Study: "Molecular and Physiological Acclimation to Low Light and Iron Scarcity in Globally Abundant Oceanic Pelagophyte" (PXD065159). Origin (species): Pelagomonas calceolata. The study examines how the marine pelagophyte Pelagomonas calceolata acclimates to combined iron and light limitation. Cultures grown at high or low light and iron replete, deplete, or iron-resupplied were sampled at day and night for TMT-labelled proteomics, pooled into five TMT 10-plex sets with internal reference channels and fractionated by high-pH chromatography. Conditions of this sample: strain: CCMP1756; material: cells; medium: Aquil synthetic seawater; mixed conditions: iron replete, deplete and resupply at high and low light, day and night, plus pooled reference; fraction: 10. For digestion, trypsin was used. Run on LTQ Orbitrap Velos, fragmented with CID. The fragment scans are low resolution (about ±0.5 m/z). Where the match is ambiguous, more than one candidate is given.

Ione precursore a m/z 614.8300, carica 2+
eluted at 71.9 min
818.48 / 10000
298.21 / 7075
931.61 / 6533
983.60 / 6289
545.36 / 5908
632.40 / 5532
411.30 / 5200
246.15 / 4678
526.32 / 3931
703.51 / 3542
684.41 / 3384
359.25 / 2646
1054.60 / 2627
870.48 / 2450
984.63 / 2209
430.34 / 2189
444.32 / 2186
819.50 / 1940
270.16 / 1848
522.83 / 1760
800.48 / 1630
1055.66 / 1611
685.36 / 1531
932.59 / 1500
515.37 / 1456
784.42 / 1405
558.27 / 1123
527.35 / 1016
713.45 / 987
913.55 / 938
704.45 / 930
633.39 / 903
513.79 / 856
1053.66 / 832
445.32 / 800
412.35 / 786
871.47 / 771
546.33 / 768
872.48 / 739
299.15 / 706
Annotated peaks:
246.15 y2
270.16 a3
298.21 b3
359.25 y3
411.30 b4
430.34 y4
513.79 y10-H2O²⁺
522.83 y10²⁺
526.32 b5
545.36 y5
546.33 y5 13C
558.27 y11²⁺
632.40 y6
633.39 y6 13C
684.41 b7
685.36 b7 13C
703.51 y7
704.45 y7 13C
800.48 y8-H2O
818.48 y8
819.50 y8 13C
870.48 b9
871.47 b9 13C
913.55 y9-H2O
931.61 y9
932.59 y9 13C
983.60 b10
984.63 b10 13C
1054.60 b11
1055.66 b11 13C
Potential peptides:
- [+42.0106]-AAILDASDALAR 0.99
Mods: acetylation on the N-terminus | Share of listed intensity explained: 89% | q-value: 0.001 | Observed mass: 1227.645 Da | Order not shown by the fragments: none